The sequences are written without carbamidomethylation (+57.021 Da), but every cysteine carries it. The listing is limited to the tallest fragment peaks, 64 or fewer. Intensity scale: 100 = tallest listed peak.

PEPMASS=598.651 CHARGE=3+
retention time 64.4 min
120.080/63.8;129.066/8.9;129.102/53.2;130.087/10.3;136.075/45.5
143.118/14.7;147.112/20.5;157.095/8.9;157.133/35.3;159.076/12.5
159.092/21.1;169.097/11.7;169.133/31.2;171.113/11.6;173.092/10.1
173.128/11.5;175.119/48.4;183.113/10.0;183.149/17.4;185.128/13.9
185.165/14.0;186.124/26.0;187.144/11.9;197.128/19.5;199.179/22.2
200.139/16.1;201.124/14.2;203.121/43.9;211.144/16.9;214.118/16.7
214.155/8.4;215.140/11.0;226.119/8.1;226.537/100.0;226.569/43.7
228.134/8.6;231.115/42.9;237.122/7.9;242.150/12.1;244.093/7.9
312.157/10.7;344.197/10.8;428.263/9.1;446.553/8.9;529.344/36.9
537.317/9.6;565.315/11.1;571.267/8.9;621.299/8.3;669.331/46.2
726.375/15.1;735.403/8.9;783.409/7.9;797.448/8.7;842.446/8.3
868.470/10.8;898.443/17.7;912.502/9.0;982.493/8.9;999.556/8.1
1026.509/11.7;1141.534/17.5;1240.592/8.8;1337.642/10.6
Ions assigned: {"y1": 175.119, "y3 2+": 186.124, "y4": 428.263, "y5": 565.315, "y8": 898.443, "y9": 1026.509, "y10": 1141.534, "y10 2+": 571.267, "y11": 1240.592, "y12": 1337.642, "y12 2+": 669.331, "b2": 231.115, "b3": 344.197, "a2": 203.121, "imm F": 120.080}
Putative peptide: MVILPVDQGFEHGPVR (secure, 99%)
Formula: C81H128N22O22S; Monoisotopic mass: 1792.9294 Da; Share of listed intensity explained: 31%; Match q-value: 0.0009; Order not shown by the fragments: M1-V2, G9-E11, P14-V15

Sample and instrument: Sample details: material: tomb wall material. Cleavage enzyme: trypsin. Instrument used: Orbitrap Exploris 480. Fragmentation used: HCD.